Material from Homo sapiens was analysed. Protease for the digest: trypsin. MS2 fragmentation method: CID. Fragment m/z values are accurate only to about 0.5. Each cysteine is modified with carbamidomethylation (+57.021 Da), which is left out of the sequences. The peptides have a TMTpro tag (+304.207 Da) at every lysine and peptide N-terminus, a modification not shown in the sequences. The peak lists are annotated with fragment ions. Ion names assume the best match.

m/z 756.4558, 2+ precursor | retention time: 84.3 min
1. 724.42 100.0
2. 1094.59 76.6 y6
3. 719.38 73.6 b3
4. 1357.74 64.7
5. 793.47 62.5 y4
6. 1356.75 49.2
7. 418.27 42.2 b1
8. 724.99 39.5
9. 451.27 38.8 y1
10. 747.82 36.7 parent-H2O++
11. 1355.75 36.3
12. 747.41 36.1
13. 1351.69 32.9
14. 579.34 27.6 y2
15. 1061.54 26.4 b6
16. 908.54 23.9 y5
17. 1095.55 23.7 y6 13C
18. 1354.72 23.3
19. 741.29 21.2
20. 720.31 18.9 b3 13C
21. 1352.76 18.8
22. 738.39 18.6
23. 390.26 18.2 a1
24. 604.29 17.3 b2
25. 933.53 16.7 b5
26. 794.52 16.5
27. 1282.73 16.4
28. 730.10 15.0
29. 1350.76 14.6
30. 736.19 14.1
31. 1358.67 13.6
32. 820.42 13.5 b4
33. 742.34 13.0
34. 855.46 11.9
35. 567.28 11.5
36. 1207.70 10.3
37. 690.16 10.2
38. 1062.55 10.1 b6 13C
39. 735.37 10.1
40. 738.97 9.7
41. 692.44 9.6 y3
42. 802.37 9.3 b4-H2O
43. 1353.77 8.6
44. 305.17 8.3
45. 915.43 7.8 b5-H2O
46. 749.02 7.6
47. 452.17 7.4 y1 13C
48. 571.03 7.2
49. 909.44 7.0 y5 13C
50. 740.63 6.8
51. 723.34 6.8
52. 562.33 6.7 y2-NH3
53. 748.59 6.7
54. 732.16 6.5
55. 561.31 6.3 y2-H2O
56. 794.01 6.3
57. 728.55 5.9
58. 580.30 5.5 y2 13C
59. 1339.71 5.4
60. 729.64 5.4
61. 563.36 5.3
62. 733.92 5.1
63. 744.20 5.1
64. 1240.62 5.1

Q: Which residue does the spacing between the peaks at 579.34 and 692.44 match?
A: Delta = 113.10; match: leucine or isoleucine (L/I) (residue mass 113.08).

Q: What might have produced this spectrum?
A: IWDTLQK
Estimated confidence: 0.99
Not ruled out: none in contention

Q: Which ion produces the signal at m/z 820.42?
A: Identity of m/z 820.42: b4 - the first 4 residues (IWDT), charge 1+.

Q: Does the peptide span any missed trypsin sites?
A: No missed sites.